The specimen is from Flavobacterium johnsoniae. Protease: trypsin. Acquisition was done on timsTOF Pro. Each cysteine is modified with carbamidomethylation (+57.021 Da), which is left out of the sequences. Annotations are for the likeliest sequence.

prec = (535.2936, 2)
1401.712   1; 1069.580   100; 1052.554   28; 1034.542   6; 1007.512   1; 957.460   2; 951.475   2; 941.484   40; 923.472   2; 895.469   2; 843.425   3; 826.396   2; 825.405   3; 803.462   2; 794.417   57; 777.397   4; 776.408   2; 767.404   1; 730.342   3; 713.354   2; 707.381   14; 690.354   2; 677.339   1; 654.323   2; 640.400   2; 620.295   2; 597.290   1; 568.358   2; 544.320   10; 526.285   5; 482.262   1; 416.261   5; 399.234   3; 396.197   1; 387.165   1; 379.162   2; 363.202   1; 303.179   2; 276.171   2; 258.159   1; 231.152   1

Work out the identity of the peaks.
1069.580 (parent), 794.417 (y7), 941.484 (y8), 707.381 (y6), 544.320 (y5), 526.285 (parent-H2O²⁺), 416.261 (y4), 777.397 (y7-NH3), 399.234 (y4-NH3), 923.472 (y8-H2O), 379.162 (int. SYQ), 303.179 (y3), 276.171 (b2), 776.408 (y7-H2O), 690.354 (y6-NH3), 895.469 (b8), 654.323 (b5), 767.404 (b6), 258.159 (b2-H2O), 363.202 (b3)

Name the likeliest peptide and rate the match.
- KFSYQLGAR [99%]

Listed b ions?
b2, b3, b5, b6 and b8.

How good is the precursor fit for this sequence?
The deviation from the calculated m/z of 535.2931 is +1.0 ppm.